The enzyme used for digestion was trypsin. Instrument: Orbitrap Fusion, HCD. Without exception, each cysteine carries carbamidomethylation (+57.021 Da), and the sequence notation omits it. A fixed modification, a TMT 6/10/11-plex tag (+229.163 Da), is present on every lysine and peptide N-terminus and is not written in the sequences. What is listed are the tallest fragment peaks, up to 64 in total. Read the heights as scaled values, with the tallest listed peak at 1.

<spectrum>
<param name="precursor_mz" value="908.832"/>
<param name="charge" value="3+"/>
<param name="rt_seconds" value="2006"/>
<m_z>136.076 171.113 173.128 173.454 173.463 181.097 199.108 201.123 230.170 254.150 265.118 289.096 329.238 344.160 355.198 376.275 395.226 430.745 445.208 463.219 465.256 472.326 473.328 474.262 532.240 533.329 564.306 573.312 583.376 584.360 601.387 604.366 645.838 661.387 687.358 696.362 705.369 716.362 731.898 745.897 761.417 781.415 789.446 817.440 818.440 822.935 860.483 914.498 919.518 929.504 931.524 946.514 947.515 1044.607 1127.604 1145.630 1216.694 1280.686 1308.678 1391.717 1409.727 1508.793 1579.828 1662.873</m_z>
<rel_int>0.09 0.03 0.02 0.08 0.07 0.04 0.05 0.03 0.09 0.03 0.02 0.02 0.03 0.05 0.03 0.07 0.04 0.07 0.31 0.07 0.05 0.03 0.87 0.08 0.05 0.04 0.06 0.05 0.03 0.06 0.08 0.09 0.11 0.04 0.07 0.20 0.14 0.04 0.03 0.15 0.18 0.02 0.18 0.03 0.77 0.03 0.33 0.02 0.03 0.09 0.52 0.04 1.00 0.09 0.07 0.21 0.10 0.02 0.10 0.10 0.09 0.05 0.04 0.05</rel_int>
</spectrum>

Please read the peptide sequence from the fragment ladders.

The uncharged mass of the precursor at m/z 908.832 (3+) is 2723.474 Da.

y ladder from the C-terminus, baseline water + proton = 19.018:
y1 376.275: +357.257 = K(+229.16)
y2 473.328: +97.053 = P
y3 601.387: +128.059 = Q
y4 761.417: +160.030 = C(+57.02)
y5 818.440: +57.023 = G
y6 931.524: +113.084 = L/I
y7 1044.607: +113.083 = L/I
y9 1216.694: +172.087 = a gap consistent with A + T
Step from the final y ion to the whole peptide (MH+): 1507.79 = an unassigned stretch

In the b series, reading runs from the N-terminus and begins at a proton (1.007):
b1 329.238: +328.231 = V with the terminal +229.16
b3 533.329: +204.091 = a gap consistent with F + G
b4 604.366: +71.037 = A
b5 661.387: +57.021 = G
b6 789.446: +128.059 = Q
b7 860.483: +71.037 = A
b8 947.515: +87.032 = S
b ion 1308.678: +361.163 = an unassigned stretch
b ion 1409.727: +101.049 = T
b ion 1508.793: +99.066 = V
b ion 1579.828: +71.035 = A

From b 1579.828, y 1044.607 and the neutral mass: 101.05 = T

These steps get as far as V<204.091>AGQAS<361.163>TVATLLGCQPK, leaving the gaps open. Mass does not tell L from I, so L stands for either.

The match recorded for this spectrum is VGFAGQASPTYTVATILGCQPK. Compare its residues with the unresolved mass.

204.091 = GF (calculated 204.090)
361.163 = PTY (calculated 361.164)
Calculated mass 2723.472 Da; observed 2723.474 Da.

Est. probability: 99%
Peak labels: 376.275 -> y1, 473.328 -> y2, 601.387 -> y3, 761.417 -> y4, 818.440 -> y5, 931.524 -> y6, 1044.607 -> y7, 1216.694 -> y9, 329.238 -> b1, 533.329 -> b3, 604.366 -> b4, 661.387 -> b5, 789.446 -> b6, 860.483 -> b7, 947.515 -> b8, 1308.678 -> b11, 1409.727 -> b12, 1508.793 -> b13, 1579.828 -> b14, 583.376 -> y3-H2O, 584.360 -> y3-NH3, 914.498 -> y6-NH3, 929.504 -> b8-H2O, 1127.604 -> b10-H2O, 1391.717 -> b12-H2O, 1662.873 -> b15-H2O, 919.518 -> a8, 1280.686 -> a11, 171.113 -> int. VA, 173.128 -> int. TV-CO, 181.097 -> int. PT-H2O, 199.108 -> int. PT, 201.123 -> int. TV, 265.118 -> int. TY, 289.096 -> int. CQ, 463.219 -> int. PTYT, 136.076 -> Y immonium, 230.170 -> cleaved tag